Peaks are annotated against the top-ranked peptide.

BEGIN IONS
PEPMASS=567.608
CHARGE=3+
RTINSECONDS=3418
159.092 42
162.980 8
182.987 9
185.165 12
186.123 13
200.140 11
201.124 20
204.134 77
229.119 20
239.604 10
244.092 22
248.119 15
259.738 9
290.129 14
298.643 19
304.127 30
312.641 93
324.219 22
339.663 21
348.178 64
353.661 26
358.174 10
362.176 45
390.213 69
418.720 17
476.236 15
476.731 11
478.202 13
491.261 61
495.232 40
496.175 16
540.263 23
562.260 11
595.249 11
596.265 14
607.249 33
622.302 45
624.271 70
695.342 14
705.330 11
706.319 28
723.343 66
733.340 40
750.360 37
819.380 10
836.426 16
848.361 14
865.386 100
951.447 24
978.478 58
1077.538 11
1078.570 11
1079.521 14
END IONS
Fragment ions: 159.092 -> W immonium, 186.123 -> y2-H2O, 201.124 -> int(EV-CO), 204.134 -> y2, 229.119 -> int(EV), 239.604 -> b4-NH3²⁺, 244.092 -> int(DQ), 248.119 -> b4²⁺, 304.127 -> b5-NH3²⁺, 312.641 -> b5²⁺, 353.661 -> b6-NH3²⁺, 358.174 -> b3, 362.176 -> b6²⁺, 390.213 -> y3, 418.720 -> b7²⁺, 476.236 -> b8²⁺, 478.202 -> b4-NH3, 491.261 -> y4, 495.232 -> b4, 496.175 -> int(NDHE), 540.263 -> b9²⁺, 607.249 -> b5-NH3, 622.302 -> y5, 624.271 -> b5, 695.342 -> a6, 705.330 -> b6-H2O, 706.319 -> b6-NH3, 723.343 -> b6, 733.340 -> y6-NH3, 750.360 -> y6, 836.426 -> b7, 848.361 -> y7-NH3, 865.386 -> y7, 951.447 -> b8, 978.478 -> y8, 1077.538 -> y9, 1079.521 -> b9
Best match: KNDHEVLDQMTWGK
Confidence: high, 99%
Alternatives: none in contention
Modifications: none
Elemental formula: C73H113N21O24S
Calculated monoisotopic mass: 1699.7988 Da
Intensity explained: 83%
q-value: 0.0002
Protein: Vitellogenin domain-containing protein (RvY_01091-1, A0A1D1UL60)
Protein positions: 1127-1140
Residues whose order the peaks leave open: K1-D3, G13-K14

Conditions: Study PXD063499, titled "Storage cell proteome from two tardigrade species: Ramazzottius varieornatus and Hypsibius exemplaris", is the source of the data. The study covers Ramazzottius varieornatus and Hypsibius exemplaris. The enzyme used for digestion was trypsin. Which instrument and fragmentation? Orbitrap Exploris 480 and HCD.